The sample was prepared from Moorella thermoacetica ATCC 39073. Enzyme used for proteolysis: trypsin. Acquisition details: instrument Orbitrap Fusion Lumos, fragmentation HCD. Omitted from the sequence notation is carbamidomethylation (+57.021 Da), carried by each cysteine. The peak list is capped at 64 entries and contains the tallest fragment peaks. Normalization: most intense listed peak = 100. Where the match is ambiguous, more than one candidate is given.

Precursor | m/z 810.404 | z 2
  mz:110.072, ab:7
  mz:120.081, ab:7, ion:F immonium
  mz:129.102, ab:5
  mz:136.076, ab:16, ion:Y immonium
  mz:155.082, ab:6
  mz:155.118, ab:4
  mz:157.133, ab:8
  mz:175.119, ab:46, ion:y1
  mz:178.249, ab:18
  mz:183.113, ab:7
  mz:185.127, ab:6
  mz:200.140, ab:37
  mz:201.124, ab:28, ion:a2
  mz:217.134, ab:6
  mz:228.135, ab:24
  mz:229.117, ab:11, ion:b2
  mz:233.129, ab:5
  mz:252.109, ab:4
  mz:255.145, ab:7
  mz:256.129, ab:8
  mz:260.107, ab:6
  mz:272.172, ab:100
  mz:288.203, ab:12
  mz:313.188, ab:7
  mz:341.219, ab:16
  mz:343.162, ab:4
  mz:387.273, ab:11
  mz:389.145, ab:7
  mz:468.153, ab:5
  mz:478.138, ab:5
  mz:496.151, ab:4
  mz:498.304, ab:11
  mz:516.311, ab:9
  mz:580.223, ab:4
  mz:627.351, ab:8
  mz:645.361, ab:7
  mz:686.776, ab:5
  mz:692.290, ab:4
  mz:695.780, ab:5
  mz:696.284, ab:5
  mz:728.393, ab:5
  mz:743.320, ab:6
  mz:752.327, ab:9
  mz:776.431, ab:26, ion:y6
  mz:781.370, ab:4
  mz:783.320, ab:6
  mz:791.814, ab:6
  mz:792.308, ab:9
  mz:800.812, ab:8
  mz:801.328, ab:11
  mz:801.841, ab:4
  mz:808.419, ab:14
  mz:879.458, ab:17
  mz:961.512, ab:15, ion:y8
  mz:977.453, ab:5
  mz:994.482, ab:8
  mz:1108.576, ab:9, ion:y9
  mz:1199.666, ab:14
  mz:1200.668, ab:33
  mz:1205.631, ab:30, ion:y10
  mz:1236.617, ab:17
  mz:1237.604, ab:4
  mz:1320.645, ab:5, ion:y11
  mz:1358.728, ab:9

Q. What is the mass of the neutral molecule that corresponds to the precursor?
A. Subtract 1.00728 from the m/z and multiply the result by 2: 1618.793 Da.

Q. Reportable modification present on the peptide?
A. No modifications to list.

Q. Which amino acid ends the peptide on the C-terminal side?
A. It is arginine (R).

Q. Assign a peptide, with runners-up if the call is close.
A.
- DIADPFGQPLEVYR: 99%